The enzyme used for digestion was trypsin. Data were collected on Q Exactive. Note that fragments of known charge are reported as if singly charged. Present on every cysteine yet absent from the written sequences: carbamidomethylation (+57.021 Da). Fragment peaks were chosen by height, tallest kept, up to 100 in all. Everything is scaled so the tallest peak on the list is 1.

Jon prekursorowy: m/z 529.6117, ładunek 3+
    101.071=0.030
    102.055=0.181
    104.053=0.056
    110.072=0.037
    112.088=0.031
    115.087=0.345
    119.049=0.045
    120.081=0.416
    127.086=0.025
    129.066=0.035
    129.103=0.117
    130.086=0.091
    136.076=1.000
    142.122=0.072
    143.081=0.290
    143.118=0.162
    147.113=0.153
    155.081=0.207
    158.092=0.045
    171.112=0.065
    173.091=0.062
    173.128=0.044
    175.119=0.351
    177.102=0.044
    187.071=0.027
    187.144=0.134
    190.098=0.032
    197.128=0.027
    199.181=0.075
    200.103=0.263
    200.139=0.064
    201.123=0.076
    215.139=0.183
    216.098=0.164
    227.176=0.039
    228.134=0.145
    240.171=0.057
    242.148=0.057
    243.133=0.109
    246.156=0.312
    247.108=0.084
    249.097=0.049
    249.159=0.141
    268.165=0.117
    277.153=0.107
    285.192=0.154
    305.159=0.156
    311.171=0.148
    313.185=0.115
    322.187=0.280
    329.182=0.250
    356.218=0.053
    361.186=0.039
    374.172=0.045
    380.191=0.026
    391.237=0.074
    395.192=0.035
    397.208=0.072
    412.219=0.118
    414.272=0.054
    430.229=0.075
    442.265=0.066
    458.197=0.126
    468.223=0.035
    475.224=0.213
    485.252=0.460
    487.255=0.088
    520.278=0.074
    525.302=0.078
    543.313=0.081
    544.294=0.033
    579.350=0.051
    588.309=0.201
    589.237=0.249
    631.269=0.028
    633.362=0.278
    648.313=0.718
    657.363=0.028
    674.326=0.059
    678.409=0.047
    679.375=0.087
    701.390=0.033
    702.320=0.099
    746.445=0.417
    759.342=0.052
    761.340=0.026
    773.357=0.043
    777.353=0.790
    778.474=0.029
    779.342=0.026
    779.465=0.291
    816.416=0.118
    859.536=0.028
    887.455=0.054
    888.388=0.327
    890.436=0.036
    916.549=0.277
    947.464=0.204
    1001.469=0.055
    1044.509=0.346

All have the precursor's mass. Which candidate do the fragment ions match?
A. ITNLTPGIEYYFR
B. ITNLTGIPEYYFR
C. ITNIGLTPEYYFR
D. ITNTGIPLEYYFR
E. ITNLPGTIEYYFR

Answer: A

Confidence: 0.99
Peaks accounted for:
  175.119 y1
  322.187 y2
  485.252 y3
  243.133 y3 2+
  648.313 y4
  777.353 y5
  890.436 y6
  947.464 y7
  1044.509 y8
  215.139 b2
  329.182 b3
  442.265 b4
  543.313 b5
  158.092 y1-NH3
  305.159 y2-NH3
  468.223 y3-NH3
  759.342 y5-H2O
  197.128 b2-H2O
  311.171 b3-H2O
  525.302 b5-H2O
  679.375 b7-H2O
  187.144 a2
  414.272 a4
  127.086 internal-PG-CO
  143.118 internal-GI-CO
  155.081 internal-PG
  171.112 internal-GI
  200.139 internal-NL-CO
  216.098 internal-TN
  228.134 internal-NL
  268.165 internal-PGI
  397.208 internal-PGIE
  430.229 internal-TNLT
  102.055 E immonium
  112.088 R-NH3 immonium
  120.081 F immonium
  136.076 Y immonium